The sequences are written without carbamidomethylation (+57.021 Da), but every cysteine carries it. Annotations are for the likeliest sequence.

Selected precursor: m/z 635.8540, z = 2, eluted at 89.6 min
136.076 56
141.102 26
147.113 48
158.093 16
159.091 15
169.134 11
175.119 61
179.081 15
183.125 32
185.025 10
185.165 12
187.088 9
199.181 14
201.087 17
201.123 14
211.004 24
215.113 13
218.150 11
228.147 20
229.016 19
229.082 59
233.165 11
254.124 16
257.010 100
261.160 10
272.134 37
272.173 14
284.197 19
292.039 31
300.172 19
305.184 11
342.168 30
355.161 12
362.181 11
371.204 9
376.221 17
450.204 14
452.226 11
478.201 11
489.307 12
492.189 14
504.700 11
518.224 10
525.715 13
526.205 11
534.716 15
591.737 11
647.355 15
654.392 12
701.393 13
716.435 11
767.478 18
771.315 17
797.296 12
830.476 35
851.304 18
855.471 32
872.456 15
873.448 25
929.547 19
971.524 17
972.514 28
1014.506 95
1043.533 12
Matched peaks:
y1 +K: 147.113
y2 +A: 218.150
y5 +GTI: 489.307
y7 +NL: 716.435
y8 +N: 830.476
y9 +V: 929.547
b2 +(+42.01)-AD: 229.082
b3 +L: 342.168
y2-NH3: 201.123
a2: 201.087
Top candidate: (+42.01)-ADLVNNLGTIAK
How sure: moderate

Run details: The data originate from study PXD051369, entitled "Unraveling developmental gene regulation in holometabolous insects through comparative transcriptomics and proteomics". Source species: Bombyx mori. Sample conditions: material: whole animal; time: egg, freshly laid (white); stage: egg. Enzyme: trypsin. Mass spectrometer: Orbitrap Exploris 480. Fragmentation method: HCD.